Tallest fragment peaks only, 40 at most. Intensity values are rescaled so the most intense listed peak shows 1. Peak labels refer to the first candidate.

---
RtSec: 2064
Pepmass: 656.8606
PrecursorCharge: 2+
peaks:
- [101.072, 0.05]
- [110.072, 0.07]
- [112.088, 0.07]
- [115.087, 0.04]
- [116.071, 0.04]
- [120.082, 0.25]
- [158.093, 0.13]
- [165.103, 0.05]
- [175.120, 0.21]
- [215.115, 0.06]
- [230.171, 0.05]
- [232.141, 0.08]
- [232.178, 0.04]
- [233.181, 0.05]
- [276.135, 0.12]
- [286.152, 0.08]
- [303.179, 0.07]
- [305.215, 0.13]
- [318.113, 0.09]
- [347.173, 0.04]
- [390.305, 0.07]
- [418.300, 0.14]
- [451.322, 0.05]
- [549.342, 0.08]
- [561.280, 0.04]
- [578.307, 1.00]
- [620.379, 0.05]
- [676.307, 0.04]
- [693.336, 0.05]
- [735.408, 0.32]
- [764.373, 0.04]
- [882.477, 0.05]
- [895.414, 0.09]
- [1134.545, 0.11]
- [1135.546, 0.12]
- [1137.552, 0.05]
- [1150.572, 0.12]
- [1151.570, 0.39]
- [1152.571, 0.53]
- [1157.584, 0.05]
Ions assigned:
175.120,y1
232.141,y2
303.179,y3
578.307,y5
693.336,y6
347.173,y6++
764.373,y7
895.414,y8
418.300,b1
549.342,b2
620.379,b3
735.408,b4
882.477,b5
158.093,y1-NH3
215.115,y2-NH3
286.152,y3-NH3
561.280,y5-NH3
676.307,y6-NH3
390.305,a1
276.135,int. FQ
318.113,int. MAD
101.072,immonium Q
112.088,immonium R-NH3
120.082,immonium F
305.215,cleaved tag
Call: (tmtpro)-LMADFQAGR 99%
Mods: a TMTpro tag on the N-terminus; Calculated mass: 1311.6930 Da; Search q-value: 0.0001; Protein: Plectin (Plec, Q9QXS1); Residues: 3748-3756; Protein's organism: Mus musculus; Residues the ladder does not order: none

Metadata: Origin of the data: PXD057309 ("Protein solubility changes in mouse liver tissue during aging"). Species sampled: Mus musculus. The sample: run type: fraction series; material: liver; fraction: 48. Proteins were cut into peptides with trypsin. Acquisition details: instrument Orbitrap Exploris 480, fragmentation HCD.